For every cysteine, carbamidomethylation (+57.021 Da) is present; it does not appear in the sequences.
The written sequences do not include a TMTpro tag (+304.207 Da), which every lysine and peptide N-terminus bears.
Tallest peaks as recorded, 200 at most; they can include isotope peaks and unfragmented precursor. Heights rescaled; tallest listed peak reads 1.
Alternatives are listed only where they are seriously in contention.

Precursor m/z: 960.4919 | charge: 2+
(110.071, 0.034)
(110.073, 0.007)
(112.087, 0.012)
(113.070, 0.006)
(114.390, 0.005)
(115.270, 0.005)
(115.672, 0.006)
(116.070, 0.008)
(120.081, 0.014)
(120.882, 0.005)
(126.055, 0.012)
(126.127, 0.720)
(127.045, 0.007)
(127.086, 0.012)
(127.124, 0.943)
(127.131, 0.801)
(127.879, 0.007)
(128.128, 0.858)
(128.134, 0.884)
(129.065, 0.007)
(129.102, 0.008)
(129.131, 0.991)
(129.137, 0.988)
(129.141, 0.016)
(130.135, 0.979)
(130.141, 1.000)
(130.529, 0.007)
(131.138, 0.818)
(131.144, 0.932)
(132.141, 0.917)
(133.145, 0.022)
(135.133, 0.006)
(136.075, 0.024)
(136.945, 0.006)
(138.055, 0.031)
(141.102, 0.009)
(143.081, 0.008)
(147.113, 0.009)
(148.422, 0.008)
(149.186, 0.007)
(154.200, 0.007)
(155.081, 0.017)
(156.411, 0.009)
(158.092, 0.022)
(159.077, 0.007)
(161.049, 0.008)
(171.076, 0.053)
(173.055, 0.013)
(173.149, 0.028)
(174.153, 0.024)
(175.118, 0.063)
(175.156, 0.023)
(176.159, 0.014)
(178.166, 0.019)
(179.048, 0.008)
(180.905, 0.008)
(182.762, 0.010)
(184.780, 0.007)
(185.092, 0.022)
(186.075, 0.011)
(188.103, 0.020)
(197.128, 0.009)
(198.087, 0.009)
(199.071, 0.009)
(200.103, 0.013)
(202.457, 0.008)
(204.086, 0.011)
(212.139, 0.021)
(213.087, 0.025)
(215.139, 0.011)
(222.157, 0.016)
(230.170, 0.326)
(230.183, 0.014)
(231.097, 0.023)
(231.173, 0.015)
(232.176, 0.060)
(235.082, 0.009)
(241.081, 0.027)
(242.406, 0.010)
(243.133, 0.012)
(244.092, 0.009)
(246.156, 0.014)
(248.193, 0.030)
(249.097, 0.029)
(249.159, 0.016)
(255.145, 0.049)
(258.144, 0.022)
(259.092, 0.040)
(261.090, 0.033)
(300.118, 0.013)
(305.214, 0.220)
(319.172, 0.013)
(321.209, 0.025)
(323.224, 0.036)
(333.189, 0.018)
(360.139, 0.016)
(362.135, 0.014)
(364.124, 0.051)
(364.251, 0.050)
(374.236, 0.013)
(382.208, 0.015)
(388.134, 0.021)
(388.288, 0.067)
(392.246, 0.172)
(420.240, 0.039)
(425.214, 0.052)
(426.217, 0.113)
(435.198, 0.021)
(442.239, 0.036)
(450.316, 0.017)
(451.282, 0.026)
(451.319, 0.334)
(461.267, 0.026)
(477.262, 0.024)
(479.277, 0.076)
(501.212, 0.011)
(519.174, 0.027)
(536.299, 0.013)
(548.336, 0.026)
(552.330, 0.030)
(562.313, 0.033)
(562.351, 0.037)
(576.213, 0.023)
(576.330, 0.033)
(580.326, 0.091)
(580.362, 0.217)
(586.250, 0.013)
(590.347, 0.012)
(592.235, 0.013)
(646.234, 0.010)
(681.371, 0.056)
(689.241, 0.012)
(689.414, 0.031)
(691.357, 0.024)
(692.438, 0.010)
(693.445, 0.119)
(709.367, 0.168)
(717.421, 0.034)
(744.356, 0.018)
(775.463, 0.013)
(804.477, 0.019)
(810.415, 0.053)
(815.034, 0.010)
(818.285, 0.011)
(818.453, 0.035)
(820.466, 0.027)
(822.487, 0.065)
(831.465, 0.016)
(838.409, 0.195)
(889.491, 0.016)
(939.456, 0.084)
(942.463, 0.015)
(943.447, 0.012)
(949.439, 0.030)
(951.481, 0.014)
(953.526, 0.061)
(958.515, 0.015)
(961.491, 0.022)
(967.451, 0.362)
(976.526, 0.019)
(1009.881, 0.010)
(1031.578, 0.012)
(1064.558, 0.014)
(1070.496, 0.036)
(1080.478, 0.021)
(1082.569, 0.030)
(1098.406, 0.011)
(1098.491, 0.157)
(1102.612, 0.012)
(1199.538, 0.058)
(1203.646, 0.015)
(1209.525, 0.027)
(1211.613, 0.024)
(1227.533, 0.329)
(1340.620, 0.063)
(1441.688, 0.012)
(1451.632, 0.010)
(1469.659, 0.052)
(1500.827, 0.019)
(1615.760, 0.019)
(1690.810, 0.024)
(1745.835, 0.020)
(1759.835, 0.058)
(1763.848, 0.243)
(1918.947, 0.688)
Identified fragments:
126.127	reporter ion
127.124	reporter ion
127.131	reporter ion
128.128	reporter ion
128.134	reporter ion
129.131	reporter ion
129.137	reporter ion
129.141	reporter ion
130.135	reporter ion
130.141	reporter ion
131.138	reporter ion
131.144	reporter ion
132.141	reporter ion
133.145	reporter ion
213.087	TE-H2O internal
215.139	EI-CO internal
231.097	TE internal
241.081	EE-H2O internal
243.133	EI internal
259.092	EE internal
261.090	EM internal
305.214	whole tag
360.139	TEE internal
364.251	a1
388.134	EEE internal
392.246	b1
451.282	a2
451.319	y1
461.267	b2-H2O
479.277	b2
519.174	EEEM internal
552.330	a3
562.313	b3-H2O
562.351	y2-H2O
580.326	b3
580.362	y2
681.371	a4
691.357	b4-H2O
693.445	y3
709.367	b4
804.477	y4-H2O
810.415	a5
822.487	y4
838.409	b5
939.456	a6
949.439	b6-H2O
951.481	precursor-H2O 2+
953.526	y5
967.451	b6
1064.558	y6-H2O
1070.496	a7
1080.478	b7-H2O
1082.569	y6
1098.491	b7
1199.538	a8
1209.525	b8-H2O
1211.613	y7
1227.533	b8
1340.620	b9
1469.659	b10
Proposed sequence: SSTEEEMEIEK
Assignment confidence: very strong, 99%
PTMs: only the fixed ones; Molecular formula: C68[13C]14H136N14[15N]4O31S; Monoisotopic mass: 1918.9691 Da; Share of listed intensity explained: 80%; Cleavages seen: 10 of 10; Observed mass: 1918.969 Da

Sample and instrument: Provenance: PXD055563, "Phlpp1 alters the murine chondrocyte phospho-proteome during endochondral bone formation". Species of origin: Mus musculus. Sample conditions: material: chondrocytes; extract: total protein (unenriched); fraction: 09. Digested with trypsin. Data were collected on Orbitrap Fusion Lumos.